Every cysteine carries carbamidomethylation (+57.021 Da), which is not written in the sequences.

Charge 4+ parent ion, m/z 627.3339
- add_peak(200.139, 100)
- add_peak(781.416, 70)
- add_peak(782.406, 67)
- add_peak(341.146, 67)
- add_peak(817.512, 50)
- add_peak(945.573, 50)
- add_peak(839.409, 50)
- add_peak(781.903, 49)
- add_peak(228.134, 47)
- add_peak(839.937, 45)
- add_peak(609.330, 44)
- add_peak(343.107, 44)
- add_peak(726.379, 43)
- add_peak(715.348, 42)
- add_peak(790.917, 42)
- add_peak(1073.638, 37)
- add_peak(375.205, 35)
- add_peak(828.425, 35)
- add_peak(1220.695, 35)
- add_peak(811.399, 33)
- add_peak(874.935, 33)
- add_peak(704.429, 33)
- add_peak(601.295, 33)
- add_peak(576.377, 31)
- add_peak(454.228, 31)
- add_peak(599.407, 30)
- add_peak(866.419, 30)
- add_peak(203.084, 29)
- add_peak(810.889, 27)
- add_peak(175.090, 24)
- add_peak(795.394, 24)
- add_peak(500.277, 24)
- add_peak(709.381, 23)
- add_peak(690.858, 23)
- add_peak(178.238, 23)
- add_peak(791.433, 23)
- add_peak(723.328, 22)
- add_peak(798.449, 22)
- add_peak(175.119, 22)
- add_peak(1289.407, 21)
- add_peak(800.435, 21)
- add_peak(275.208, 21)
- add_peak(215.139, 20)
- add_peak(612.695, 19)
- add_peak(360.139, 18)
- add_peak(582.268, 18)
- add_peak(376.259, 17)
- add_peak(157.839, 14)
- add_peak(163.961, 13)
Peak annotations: y2 +KK 275.208 | y3 +T 376.259 | y5 +TV 576.377 | y6 +Q 704.429 | y7 +I 817.512 | y8 +Q 945.573 | y9 +Q 1073.638 | y10 +F 1220.695 | y11(2+) +C 690.858 | y12(2+) +A 726.379 | y14(2+) +VQ 839.937 | b2 +NL 228.134 | b3 +F 375.205 | b5 +PE 601.295 | b6 +N 715.348 | b7 +L 828.425 | y13-H2O(2+) 781.416 | y13-NH3(2+) 781.903 | b7-NH3 811.399 | a2 200.139 | a7 800.435 | internal-PEN 341.146 | internal-PENL 454.228 | y13-NH3(2+) isotope 782.406
Candidate: NLFPENLVQACFQQIQTVTKK, probability 99%
Modified residues: only the fixed ones
Chemical formula: C112H180N30O33S
Error: +0.6 ppm
Cleavages seen: 15 of 20
Source protein: Excitatory amino acid transporter 2 (Slc1a2, P43006)
Residues: 174-194
Taxon: Mus musculus
Measured neutral mass: 2505.306 Da
Order taken from the database: N1-L2, P4-E5, V8-Q9, T17-V18

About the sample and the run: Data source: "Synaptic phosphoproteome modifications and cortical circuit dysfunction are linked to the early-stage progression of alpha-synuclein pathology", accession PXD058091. Source species: Mus musculus. Experimental condition: strain: C57; material: sensorimotor cortex homogenate; treatment: alpha-synuclein preformed fibrils; time: 3 months post-injection; extract: phosphopeptide enrichment (PolyMAC). Enzyme used for proteolysis: trypsin. MS instrument: Orbitrap Fusion Lumos | fragmentation: HCD.